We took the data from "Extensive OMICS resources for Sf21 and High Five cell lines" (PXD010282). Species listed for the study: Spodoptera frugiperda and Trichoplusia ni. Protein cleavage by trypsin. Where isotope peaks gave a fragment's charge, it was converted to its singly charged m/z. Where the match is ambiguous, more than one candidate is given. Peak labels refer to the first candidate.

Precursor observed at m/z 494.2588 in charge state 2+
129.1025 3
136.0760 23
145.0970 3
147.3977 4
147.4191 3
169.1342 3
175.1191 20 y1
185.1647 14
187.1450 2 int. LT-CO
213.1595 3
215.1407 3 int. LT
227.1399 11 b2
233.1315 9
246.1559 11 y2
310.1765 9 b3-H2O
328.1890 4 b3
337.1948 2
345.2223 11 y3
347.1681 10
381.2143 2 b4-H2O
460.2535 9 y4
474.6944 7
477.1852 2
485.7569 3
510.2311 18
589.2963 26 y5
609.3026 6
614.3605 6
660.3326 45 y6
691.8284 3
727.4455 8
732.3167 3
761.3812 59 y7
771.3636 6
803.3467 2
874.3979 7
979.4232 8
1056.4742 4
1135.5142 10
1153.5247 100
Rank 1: (+42.01)-ALTAEDVAR (confidence 0.99)
PTMs: acetylation on the N-terminus | Chemical formula: C41H70N12O16 | Calculated mass: 986.5033 Da | Explained intensity: 44% | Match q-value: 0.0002 | From protein: Ankyrin repeat domain-containing protein 13D (LOC113499069, A0A7E5W3M9) | Protein's organism: Trichoplusia ni | Measured neutral mass: 986.503 Da | Stretches of unproven order: A1-L2